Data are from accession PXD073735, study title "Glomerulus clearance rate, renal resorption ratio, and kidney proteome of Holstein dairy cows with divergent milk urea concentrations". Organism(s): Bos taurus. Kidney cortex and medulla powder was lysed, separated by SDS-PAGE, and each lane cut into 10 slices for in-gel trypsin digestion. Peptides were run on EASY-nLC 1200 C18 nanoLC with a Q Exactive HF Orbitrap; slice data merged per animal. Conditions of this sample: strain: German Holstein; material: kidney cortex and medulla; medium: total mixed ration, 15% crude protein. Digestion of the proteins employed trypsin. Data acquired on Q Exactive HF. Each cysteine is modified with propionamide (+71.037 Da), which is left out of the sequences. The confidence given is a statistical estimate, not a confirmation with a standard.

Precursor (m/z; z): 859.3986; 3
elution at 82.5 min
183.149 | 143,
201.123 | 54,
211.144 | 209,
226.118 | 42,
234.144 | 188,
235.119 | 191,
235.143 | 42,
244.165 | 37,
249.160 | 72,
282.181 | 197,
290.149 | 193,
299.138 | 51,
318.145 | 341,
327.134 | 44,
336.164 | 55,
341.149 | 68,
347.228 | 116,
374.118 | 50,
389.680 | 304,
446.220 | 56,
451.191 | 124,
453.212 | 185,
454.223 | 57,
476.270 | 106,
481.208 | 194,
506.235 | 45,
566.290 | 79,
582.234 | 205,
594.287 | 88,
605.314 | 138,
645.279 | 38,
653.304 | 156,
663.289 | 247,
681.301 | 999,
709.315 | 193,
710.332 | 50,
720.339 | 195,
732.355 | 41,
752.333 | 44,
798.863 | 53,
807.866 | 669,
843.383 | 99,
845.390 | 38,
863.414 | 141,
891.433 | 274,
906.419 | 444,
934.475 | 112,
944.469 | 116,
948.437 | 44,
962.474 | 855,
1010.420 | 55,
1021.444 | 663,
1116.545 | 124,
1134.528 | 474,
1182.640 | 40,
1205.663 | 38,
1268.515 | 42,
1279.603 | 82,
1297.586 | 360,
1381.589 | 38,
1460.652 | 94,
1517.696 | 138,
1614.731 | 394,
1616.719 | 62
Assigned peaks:
* 234.144 = y2
* 347.228 = y3
* 476.270 = y4
* 605.314 = y5
* 720.339 = y6
* 906.419 = y7
* 1021.444 = y8
* 1134.528 = y9
* 1297.586 = y10
* 1460.652 = y11
* 1614.731 = y13
* 807.866 = y13 2+
* 843.383 = y14 2+
* 235.119 = b2
* 336.164 = b3
* 451.191 = b4
* 582.234 = b5
* 681.301 = b6
* 341.149 = b6 2+
* 389.680 = b7 2+
* 891.433 = b8
* 446.220 = b8 2+
* 962.474 = b9
* 1116.545 = b11
* 1279.603 = b12
* 798.863 = y13-H2O 2+
* 663.289 = b6-H2O
* 944.469 = b9-H2O
* 653.304 = a6
* 934.475 = a9
* 183.149 = internal PL-CO
* 201.123 = internal LS
* 211.144 = internal PL
* 226.118 = internal APG
* 282.181 = internal PLA
* 299.138 = internal YY-CO
* 318.145 = internal PGY
* 327.134 = internal YY
* 374.118 = internal DEE
* 481.208 = internal PGYY
* 594.287 = internal PGYYL
* 709.315 = internal PGYYLD
Interpretation: PHTDMVPLAPGYYLDWDEELSK 0.90
Mods: none
Elemental formula: C118H170N26O37S
Share of listed intensity explained: 86%
Bond coverage: 18 of 21
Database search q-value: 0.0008
Protein's organism: Bos taurus
Neutral mass: 2575.174 Da